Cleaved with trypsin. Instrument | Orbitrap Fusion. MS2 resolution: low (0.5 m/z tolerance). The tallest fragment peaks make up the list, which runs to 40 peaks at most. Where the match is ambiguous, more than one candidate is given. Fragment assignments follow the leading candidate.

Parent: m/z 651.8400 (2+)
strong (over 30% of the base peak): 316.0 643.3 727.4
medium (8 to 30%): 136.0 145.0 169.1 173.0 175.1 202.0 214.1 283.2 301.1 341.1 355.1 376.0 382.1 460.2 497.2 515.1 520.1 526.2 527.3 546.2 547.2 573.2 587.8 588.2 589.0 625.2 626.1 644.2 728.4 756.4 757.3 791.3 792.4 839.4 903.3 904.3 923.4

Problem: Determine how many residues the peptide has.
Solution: It contains 12 residues.

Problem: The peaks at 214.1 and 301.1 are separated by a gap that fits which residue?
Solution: The gap equals 87.0 and corresponds to serine (S), which has a residue mass of 87.0.

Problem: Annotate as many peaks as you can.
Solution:
y3: 376.0
y5: 546.2
y6: 643.3
y7: 756.4
y8: 903.3
b2: 214.1
b3: 301.1
b5: 547.2
b4-H2O: 382.1
y6 isotope: 644.2

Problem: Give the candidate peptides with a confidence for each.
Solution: VNSVM[Oxidation]IPGINDK 99%

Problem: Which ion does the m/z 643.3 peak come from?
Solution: That peak, m/z 643.3, is y6: the last 6 residues (PGINDK), charge 1+.

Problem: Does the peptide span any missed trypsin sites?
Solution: None were missed.

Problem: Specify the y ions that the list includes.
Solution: y3, y5, y6, y7 and y8.